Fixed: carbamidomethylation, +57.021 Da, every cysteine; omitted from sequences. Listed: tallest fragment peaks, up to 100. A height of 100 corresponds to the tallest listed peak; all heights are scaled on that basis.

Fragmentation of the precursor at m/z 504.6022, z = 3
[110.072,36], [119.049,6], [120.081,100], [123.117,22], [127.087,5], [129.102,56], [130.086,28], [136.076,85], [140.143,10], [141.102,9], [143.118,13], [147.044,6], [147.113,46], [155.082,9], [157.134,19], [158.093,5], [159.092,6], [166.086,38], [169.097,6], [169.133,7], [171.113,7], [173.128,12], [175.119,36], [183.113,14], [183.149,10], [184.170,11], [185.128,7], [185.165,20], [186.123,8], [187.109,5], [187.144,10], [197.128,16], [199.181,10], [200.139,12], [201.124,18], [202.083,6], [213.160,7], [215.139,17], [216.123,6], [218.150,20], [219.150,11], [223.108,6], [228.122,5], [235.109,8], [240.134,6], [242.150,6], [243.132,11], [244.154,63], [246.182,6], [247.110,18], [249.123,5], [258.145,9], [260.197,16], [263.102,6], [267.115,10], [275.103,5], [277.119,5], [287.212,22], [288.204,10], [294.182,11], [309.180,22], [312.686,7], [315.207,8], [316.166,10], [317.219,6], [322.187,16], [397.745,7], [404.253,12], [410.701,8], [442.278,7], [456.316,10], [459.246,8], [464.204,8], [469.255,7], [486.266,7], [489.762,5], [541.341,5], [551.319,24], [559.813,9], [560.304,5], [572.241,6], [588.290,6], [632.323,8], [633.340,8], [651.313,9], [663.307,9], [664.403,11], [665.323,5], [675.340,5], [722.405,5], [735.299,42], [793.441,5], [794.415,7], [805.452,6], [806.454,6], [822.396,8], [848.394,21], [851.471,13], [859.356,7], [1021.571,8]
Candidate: VM[Oxidation]FPGIEEHPVLK (confidence 90%)
Calculated mass: 1510.7854 Da | Mass error: -0.4 ppm | Matched intensity: 27% | Bond coverage: 7 of 12 | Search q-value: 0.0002 | From protein: Plexin A3 (plxna3, B0S5N4) | Protein positions: 1327-1339 | Taxon: Danio rerio | Stretches of unproven order: V1-M2, G5-I6, E7-H9, P10-V11
Labelled peaks:
ion	m/z
y1 +K	147.113
y2 +L	260.197
y4 +PV	456.316
y7 +EEH	851.471
y9 +GI	1021.571
y10 2+ +P	559.813
y11 2+ +F	633.340
b2 +VM[Oxidation]	247.110
y1-H2O	129.102
y1-NH3	130.086
b2-CH4SO	183.113
int(PGIEEH)	663.307
H immonium	110.072
F immonium	120.081
Likely also present: YNREGDLLFSVAK, charge 3, m/z 504.60; its peaks: y2 218.150, y3 317.219, y4 404.253, y5 551.319, y6 664.403, b7 848.394

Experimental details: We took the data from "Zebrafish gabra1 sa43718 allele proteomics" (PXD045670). Organism of origin: Danio rerio. Conditions of this sample: material: whole brain homogenate. Enzymatic digestion was performed using trypsin. Spectra were acquired on Q Exactive.